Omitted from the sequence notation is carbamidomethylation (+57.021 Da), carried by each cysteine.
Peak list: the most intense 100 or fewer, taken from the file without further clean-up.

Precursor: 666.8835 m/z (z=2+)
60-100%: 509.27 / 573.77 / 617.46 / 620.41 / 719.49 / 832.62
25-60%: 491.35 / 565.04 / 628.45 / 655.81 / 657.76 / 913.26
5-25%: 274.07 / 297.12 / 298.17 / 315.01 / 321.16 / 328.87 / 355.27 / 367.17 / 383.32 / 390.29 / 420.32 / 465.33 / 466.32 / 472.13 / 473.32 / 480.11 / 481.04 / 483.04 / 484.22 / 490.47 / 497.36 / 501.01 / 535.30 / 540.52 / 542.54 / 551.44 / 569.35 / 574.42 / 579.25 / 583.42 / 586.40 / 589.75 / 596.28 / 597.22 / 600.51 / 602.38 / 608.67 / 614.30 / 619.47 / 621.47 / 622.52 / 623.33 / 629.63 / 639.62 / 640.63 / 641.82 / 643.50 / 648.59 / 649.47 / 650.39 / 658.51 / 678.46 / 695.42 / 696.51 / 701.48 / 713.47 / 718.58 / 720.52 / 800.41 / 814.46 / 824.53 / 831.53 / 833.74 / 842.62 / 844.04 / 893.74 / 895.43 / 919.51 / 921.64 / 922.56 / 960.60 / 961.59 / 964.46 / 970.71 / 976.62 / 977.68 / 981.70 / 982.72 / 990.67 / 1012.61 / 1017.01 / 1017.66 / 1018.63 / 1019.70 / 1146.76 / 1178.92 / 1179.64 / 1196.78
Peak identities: 620.41 (y_5) | 617.46 (y_11²⁺) | 719.49 (y_6) | 832.62 (y_7) | 509.27 (y_9²⁺) | 573.77 (y_10²⁺) | 491.35 (y_4) | 657.76 (p-H2O²⁺) | 1017.66 (y_9) | 596.28 (b_6-H2O) | 1018.63 (y_9 13C) | 321.16 (y_2) | 814.46 (a_8 or y_7-H2O) | 484.22 (b_5-NH3) | 614.30 (b_6) | 420.32 (y_3) | 1146.76 (y_10) | 602.38 (y_5-H2O) | 960.60 (y_8) | 713.47 (b_7) | 597.22 (b_6-H2O 13C) | 833.74 (y_7 13C) | 720.52 (y_6 13C) | 621.47 (y_5 13C) | 1012.61 (b_10) | 695.42 (b_7-H2O) | 961.59 (y_8 13C) | 701.48 (y_6-H2O) | 895.43 (b_9-H2O)
Possible peptides:
- VSEGQLVEAVR[Label:13C(6)15N(4)]K[Label:13C(6)15N(2)] (99%)
Elemental formula: C44[13C]12H99N11[15N]6O19
Calculated monoisotopic mass: 1331.7528 Da
Precursor error: -0.3 ppm
Matched intensity: 55%
Bonds covered: 10 of 11
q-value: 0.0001
Measured neutral mass: 1331.752 Da

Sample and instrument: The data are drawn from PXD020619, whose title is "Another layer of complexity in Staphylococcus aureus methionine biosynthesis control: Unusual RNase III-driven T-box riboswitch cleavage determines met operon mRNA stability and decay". Sample source (organism): Staphylococcus aureus subsp. aureus str. Newman. Proteins were subjected to digestion with trypsin. The method of fragmentation was CID. Fragments were measured at unit resolution, so match them within 0.5 m/z.